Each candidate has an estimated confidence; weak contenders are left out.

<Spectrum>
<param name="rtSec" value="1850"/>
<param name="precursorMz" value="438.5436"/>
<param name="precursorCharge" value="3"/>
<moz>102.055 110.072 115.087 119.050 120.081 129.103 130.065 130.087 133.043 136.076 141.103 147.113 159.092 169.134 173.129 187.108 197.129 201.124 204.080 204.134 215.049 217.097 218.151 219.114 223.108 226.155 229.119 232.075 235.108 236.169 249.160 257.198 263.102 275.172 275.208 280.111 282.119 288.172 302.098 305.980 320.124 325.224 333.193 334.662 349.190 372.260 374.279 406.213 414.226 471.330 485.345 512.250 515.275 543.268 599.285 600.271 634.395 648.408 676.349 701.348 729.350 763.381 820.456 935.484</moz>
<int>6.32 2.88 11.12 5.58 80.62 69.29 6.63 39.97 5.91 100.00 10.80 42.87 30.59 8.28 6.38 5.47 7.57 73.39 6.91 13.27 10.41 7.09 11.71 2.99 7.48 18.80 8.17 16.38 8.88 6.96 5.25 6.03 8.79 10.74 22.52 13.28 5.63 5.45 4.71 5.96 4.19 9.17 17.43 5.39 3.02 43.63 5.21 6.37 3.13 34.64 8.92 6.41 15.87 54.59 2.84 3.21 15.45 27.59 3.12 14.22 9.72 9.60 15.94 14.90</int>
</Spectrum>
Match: AC(cam)FDGEYPVKK, probability 99%
Mods: carbamidomethylation on C2
Precursor error: -2.4 ppm
Bonds covered: 8 of 10
Protein match: Amidophosphoribosyltransferase (purF, Q18CV9)
Location: 436-446
Species: Clostridioides difficile
Stretches of unproven order: A1-C2, G5-E6
Peak assignments: 147.113 is y1, 275.208 is y2, 374.279 is y3, 471.330 is y4, 236.169 is y4(2+), 634.395 is y5, 820.456 is y7, 935.484 is y8, 232.075 is b2, 129.103 is y1-H2O, 130.087 is y1-NH3, 257.198 is y2-H2O, 204.080 is a2, 302.098 is internal DGE, 320.124 is internal FDG, 325.224 is internal PVK, 102.055 is immonium E, 120.081 is immonium F, 133.043 is immonium C(cam), 136.076 is immonium Y

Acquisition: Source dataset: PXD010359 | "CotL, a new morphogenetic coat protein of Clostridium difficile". The sample originates from Clostridioides difficile 630. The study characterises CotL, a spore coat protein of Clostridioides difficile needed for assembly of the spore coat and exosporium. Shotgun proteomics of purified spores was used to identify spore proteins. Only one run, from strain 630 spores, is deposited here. Experimental condition: strain: 630; material: spores; extract: total spore proteins, urea 8 M. Digestion: trypsin. Precursors were fragmented using HCD; instrument: Q Exactive HF.